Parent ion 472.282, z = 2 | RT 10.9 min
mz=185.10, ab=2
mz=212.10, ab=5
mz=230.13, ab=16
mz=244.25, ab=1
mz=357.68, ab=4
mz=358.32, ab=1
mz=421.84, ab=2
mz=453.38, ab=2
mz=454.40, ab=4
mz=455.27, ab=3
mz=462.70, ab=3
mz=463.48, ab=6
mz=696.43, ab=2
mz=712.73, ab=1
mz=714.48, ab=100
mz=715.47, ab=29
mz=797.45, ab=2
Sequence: TKPTQAAVK
How sure: 90%
Modified residues: none
Elemental formula: C41H74N12O13
Bond coverage: 2 of 8
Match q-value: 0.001
Organism: Butyrivibrio fibrisolvens
Stretches of unproven order: T1-K2, P3-V8
Marked peaks:
| m/z | ion |
|---|---|
| 212.10 | b2-H2O |
| 230.13 | b2 |
| 357.68 | y7^2 |
| 463.48 | parent-H2O^2 |
| 696.43 | y7-H2O |
| 714.48 | y7 |
| 715.47 | y7 M+1 |
| 797.45 | b8 |

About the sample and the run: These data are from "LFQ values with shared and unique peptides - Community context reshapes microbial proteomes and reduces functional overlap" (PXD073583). Conditions of this sample: medium: YCFA medium. Cleaved with trypsin. The peptide ions were fragmented by CID. The fragment scans are low resolution (about ±0.5 m/z).